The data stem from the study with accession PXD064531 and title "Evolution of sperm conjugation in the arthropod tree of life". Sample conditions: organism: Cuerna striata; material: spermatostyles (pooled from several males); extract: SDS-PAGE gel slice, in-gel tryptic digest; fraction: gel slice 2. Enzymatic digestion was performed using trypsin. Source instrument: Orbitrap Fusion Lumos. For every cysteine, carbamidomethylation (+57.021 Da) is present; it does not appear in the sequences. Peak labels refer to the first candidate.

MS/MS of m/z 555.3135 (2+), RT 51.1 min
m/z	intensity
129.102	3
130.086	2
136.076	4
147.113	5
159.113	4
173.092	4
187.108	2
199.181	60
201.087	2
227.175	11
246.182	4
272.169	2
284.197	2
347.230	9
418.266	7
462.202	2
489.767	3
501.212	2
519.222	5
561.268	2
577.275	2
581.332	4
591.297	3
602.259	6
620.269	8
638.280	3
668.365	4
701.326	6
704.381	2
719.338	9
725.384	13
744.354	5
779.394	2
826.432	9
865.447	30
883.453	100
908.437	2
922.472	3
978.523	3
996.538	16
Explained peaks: 147.113 is y1 +K, 246.182 is y2 +V, 347.230 is y3 +T, 418.266 is y4 +A, 581.332 is y5 +Y, 668.365 is y6 +S, 725.384 is y7 +G, 826.432 is y8 +T, 883.453 is y9 +G, 996.538 is y10 +I, 227.175 is b2 +II, 284.197 is b3 +G, 129.102 is y1-H2O, 130.086 is y1-NH3, 865.447 is y9-H2O, 978.523 is y10-H2O, 489.767 is y10-H2O++, 199.181 is a2, 173.092 is internal AT, 136.076 is imm. Y
Candidate peptides:
1. IIGTGSYATVK (prob. 0.99)
Elemental formula: C50H84N12O16
Share of listed intensity explained: 80%
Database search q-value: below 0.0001
Protein: Protein kinase domain-containing protein (g.11557, A0A1B6ERU0)